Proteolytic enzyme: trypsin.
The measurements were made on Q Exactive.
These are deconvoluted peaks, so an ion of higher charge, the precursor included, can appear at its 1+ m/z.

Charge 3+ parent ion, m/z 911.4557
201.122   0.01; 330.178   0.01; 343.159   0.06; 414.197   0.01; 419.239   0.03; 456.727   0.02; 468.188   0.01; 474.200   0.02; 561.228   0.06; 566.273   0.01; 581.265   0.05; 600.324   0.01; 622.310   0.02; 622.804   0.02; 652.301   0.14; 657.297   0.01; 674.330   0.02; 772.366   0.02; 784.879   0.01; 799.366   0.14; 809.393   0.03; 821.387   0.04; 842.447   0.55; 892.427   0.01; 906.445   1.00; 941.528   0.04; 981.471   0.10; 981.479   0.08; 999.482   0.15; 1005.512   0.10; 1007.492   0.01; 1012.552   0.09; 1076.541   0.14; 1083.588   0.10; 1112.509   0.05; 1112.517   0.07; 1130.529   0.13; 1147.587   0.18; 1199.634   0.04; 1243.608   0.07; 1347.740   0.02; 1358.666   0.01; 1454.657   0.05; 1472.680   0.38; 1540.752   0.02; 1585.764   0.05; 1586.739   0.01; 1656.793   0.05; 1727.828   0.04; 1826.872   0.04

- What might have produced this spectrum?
  HSQDLAFLSMLNDIAAVPATAM[+15.9949]PFR
Reliability: 99%
Lower-ranked matches: none

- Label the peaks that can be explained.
  int. LS	201.122
int. LND	343.159
int. NDIA	414.197
y3	419.239
b8^2+	456.727
b4	468.188
int. MLND	474.200
y4	566.273
b5	581.265
b11^2+	622.310
b6	652.301
b14-NH3^2+	784.879
b7	799.366
y7	809.393
y8-CH4SO	842.447
y8	906.445
b9-H2O	981.479
b9	999.482
y9	1005.512
y10-CH4SO	1012.552
y10	1076.541
y11-CH4SO	1083.588
b10-H2O	1112.517
b10	1130.529
y11	1147.587
b11	1243.608
y13-NH3	1358.666
b13-H2O	1454.657
b13	1472.680
b14	1585.764
b15	1656.793
b16	1727.828